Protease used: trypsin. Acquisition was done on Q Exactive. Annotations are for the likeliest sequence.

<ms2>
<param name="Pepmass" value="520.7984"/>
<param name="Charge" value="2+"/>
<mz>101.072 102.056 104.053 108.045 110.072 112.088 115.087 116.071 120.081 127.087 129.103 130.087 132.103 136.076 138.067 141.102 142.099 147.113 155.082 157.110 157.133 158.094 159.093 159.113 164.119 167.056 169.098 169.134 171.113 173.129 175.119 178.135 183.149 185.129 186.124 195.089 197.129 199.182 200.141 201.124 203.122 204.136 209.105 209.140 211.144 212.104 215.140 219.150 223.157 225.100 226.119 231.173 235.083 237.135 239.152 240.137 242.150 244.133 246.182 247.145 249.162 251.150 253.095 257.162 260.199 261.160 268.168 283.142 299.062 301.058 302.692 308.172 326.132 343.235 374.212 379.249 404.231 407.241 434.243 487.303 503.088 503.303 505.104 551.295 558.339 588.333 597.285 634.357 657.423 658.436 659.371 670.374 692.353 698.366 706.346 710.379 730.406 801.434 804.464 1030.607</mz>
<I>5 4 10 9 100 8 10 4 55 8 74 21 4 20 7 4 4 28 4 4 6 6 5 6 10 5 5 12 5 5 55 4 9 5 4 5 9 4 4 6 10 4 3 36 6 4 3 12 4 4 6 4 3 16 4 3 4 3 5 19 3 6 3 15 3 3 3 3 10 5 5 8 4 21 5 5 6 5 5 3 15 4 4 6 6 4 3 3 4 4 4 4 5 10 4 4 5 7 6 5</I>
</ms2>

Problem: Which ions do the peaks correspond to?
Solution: 147.11 = y1 +K, 246.18 = y2 +V, 343.24 = y3 +P, 634.36 = y6 +SGF, 804.46 = y8 +GI, 237.14 = b2 +HV, 407.24 = b4 +GI, 551.30 = b6 +SG, 698.37 = b7 +F, 129.10 = y1-H2O, 130.09 = y1-NH3, 209.14 = a2, 379.25 = a4, 110.07 = H immonium, 120.08 = F immonium

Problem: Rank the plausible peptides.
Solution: HVGISGFPVK (near certain, 99%)

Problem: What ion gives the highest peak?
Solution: That's H immonium at m/z 110.072, in other words the immonium ion of histidine.

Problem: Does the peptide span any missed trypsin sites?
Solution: No site was missed.

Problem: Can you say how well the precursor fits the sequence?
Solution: The theoretical m/z is 520.7980, which gives an error of +0.8 ppm.